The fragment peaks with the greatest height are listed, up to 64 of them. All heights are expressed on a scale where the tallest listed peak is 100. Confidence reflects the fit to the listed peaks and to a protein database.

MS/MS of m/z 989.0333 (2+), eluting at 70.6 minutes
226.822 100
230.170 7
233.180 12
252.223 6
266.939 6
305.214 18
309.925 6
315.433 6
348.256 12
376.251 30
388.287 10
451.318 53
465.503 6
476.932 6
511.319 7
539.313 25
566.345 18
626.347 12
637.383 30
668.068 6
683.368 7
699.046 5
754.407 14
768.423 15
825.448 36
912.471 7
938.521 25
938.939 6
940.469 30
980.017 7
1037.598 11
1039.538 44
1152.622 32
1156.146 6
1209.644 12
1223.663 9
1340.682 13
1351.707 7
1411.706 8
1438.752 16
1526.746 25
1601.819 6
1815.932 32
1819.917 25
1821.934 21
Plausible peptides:
1. (tmtpro)-AYSGAGEVLGMADK(tmtpro), firm
Mods: a TMTpro tag on the N-terminus and a TMTpro tag on K14
Formula: C74[13C]14H143N17[15N]4O27S
Explained intensity: 64%
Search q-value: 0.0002
From protein: Hypothetical abductin-like protein (Bd0834, Q6MPL5)
Species: Bdellovibrio bacteriovorus
Order not shown by the fragments: G6-E7
Labelled peaks:
226.822 100 n/a
230.170 7 n/a
233.180 12 n/a
252.223 6 n/a
266.939 6 n/a
305.214 18 tag ion
309.925 6 n/a
315.433 6 n/a
348.256 12 a1
376.251 30 b1
388.287 10 n/a
451.318 53 y1
465.503 6 n/a
476.932 6 n/a
511.319 7 a2
539.313 25 b2
566.345 18 y2
626.347 12 b3
637.383 30 y3
668.068 6 n/a
683.368 7 b4
699.046 5 n/a
754.407 14 b5
768.423 15 y4
825.448 36 y5
912.471 7 a7
938.521 25 y6
938.939 6 n/a
940.469 30 b7
980.017 7 n/a
1037.598 11 y7
1039.538 44 b8
1152.622 32 b9
1156.146 6 n/a
1209.644 12 b10
1223.663 9 y9
1340.682 13 b11
1351.707 7 n/a
1411.706 8 n/a
1438.752 16 y12
1526.746 25 b13
1601.819 6 y13
1815.932 32 n/a
1819.917 25 n/a
1821.934 21 n/a

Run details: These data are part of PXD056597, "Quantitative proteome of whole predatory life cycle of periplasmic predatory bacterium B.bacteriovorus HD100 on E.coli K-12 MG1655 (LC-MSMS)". The sample analysed here came from Bdellovibrio bacteriovorus HD100. The sample: strain: HD100 and K-12 MG1655; material: cell pellet; genotype: wild type; medium: Ca/HEPES buffer. Digestion: trypsin. Run on Orbitrap Fusion Lumos.